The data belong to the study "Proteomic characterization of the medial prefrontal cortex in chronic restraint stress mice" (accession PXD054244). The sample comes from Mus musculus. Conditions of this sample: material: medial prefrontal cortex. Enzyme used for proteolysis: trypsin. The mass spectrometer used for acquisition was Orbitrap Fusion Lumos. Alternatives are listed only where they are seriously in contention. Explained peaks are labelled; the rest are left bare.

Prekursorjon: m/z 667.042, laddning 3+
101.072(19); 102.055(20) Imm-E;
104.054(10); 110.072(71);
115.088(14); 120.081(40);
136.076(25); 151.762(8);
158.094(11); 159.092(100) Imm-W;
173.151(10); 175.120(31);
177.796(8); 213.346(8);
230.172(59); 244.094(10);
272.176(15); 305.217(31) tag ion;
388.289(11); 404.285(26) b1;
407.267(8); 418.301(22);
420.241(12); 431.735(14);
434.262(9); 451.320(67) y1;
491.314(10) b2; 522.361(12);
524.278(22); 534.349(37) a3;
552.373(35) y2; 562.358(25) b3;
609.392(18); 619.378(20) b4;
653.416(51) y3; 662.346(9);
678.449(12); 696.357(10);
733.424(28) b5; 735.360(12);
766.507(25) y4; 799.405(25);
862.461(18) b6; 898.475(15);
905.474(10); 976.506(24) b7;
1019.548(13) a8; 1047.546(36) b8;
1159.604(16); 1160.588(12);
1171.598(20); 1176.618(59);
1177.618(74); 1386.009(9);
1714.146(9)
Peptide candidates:
- [TMTpro]-VSAGNENAWLTTK[TMTpro], 99%
Elemental formula: C76[13C]14H145N19[15N]4O27
Calculated monoisotopic mass: 1998.1031 Da
Explained intensity: 43%
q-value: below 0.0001
Organism: Mus musculus
Residues whose order the peaks leave open: none